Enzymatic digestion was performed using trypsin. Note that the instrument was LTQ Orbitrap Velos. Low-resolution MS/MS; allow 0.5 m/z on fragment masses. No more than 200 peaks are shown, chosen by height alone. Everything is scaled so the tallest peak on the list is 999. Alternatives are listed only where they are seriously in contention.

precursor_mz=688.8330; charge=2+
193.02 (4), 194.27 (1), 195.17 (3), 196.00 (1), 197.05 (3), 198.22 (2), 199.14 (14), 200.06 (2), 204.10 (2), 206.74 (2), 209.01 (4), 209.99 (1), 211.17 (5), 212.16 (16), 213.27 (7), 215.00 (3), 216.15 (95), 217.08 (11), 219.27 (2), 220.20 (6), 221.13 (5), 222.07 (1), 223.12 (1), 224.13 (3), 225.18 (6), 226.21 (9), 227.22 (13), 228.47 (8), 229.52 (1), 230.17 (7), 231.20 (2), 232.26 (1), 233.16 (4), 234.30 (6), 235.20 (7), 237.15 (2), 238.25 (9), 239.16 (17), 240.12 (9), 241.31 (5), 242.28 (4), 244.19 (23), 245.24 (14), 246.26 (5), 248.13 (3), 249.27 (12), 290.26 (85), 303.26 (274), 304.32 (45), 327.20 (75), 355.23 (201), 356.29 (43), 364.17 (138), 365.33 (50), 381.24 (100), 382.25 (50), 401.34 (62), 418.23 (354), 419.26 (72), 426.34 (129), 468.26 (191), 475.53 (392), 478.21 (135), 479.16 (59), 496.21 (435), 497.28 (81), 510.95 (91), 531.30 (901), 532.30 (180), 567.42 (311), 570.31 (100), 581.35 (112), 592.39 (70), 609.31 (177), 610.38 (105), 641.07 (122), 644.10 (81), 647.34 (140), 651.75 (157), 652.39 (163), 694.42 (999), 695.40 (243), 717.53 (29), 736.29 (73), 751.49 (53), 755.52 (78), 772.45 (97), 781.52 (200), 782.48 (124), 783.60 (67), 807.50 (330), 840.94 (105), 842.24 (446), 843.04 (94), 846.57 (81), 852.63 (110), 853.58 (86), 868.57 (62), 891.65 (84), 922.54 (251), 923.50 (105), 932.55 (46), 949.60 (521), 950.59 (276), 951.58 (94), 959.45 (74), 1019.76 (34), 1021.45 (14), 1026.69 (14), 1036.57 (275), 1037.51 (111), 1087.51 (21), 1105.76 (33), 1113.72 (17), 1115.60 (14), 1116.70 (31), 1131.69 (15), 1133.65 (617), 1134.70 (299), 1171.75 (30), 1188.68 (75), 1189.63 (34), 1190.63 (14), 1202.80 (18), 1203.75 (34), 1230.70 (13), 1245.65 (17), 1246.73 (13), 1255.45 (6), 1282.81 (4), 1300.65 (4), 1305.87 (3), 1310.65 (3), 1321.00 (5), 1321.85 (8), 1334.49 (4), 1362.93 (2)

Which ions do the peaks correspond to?
y2 +DR = 290.26, y3 +Q = 418.23, y4 +L = 531.30, y5 +Y = 694.42, y6 +L = 807.50, y7 +D = 922.54, y8 +N = 1036.57, y9 +P = 1133.65, y9^2+ = 567.42, b1 +(cam)-W = 244.19, b4 +PND = 570.31, b6 +LY = 846.57, b7 +L = 959.45, b8 +Q = 1087.51, y3-17 = 401.34, y9-17 = 1116.70, a1 = 216.15, y3 13C = 419.26, y4 13C = 532.30, y5 13C = 695.40, y7 13C = 923.50, y8 13C = 1037.51, y9 13C = 1134.70

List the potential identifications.
(cam)-WPNDLYLQDR (90%)

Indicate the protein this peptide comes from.
Bifunctional ligase/repressor BirA (birA, P06709, Escherichia coli), residues 173 to 182.

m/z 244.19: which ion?
That's b1 at m/z 244.19, in other words the first residue (W), charge 1+.

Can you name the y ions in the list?
y2, y3, y4, y5, y6, y7, y8 and y9.

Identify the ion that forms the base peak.
The peak at m/z 694.42 comes from y5, that is, the last 5 residues (YLQDR), charge 1+.